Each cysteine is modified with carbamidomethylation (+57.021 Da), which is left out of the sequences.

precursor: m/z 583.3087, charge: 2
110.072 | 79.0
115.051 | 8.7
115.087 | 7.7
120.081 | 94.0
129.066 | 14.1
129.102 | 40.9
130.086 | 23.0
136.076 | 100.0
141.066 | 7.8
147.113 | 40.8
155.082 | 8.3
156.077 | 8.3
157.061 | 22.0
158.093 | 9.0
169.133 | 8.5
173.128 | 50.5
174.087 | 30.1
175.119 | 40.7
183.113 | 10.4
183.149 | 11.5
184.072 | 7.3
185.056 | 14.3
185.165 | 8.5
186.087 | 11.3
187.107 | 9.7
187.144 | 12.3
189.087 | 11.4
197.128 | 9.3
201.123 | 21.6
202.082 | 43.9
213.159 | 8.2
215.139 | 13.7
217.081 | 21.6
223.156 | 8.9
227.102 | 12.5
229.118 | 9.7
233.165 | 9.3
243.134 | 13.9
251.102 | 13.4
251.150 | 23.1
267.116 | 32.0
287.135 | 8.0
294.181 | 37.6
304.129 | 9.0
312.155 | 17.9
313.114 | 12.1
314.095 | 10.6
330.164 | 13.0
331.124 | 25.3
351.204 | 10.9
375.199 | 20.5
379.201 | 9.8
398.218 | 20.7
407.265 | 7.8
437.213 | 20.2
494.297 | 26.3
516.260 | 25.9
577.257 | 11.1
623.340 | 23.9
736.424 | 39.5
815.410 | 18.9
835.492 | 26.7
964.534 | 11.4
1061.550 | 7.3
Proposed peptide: NSEVLESLFK [near certain, 99%]
Modified residues: none
Formula: C52H84N12O18
Monoisotopic mass: 1164.6027 Da
Precursor mass error: +0.2 ppm
Bonds covered: 8 of 9
Neutral mass: 1164.603 Da
Order not fixed by the main ion series: N1-S2
Fragment assignments: 147.113 (y1) | 294.181 (y2) | 407.265 (y3) | 494.297 (y4) | 623.340 (y5) | 736.424 (y6) | 835.492 (y7) | 964.534 (y8) | 202.082 (b2) | 331.124 (b3) | 129.102 (y1-H2O) | 130.086 (y1-NH3) | 184.072 (b2-H2O) | 185.056 (b2-NH3) | 313.114 (b3-H2O) | 314.095 (b3-NH3) | 174.087 (a2) | 312.155 (LES-H2O internal) | 330.164 (LES internal) | 120.081 (immonium F)

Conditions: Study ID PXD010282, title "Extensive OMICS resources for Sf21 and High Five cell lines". Species listed for the study: Spodoptera frugiperda and Trichoplusia ni. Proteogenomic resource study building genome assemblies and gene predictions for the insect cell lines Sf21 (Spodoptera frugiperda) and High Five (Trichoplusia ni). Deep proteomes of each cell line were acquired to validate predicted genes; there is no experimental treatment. Sample details: strain: Sf21; material: cells; extract: tryptic peptides, high pH reversed-phase prefractionated; method: MaxQuant Andromeda peak list, HCD FTMS. The protease used was trypsin. The peak lists were processed by MaxQuant, which moves fragments of known charge to their 1+ m/z.